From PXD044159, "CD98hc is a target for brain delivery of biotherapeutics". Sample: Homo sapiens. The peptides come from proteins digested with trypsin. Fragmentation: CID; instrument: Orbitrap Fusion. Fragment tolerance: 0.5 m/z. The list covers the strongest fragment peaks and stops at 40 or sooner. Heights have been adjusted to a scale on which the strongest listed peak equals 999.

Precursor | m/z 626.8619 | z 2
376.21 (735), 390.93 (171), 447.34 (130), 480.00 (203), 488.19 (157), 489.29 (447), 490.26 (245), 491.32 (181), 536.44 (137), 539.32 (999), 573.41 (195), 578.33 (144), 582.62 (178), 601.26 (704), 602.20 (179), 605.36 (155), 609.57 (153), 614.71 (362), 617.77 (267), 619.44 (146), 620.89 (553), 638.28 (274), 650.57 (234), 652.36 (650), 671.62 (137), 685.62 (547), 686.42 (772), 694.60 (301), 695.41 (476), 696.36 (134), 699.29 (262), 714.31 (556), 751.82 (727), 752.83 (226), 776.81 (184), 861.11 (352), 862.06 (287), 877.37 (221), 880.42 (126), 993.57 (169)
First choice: VC[+57.0215]LDIIYK[+229.1629]
Reliability: 99%
Alternatives: none in contention
Modified residues: carbamidomethylation on C2 and a TMT 6/10/11-plex tag on K8; Formula: C55[13C]4H98N11[15N]O15S; Bonds covered: 6 of 7; Protein match: DNA-dependent protein kinase catalytic subunit (PRKDC, P78527); Position in protein: 2434-2441; Organism: Homo sapiens; Residues whose order the peaks leave open: V1-C2
Peak identities:
mz,ion
376.21,y1
488.19,b4
539.32,y2
601.26,b5
602.20,b5 isotope
617.77,prec-H2O^2+
652.36,y3
714.31,b6
877.37,b7
880.42,y5
993.57,y6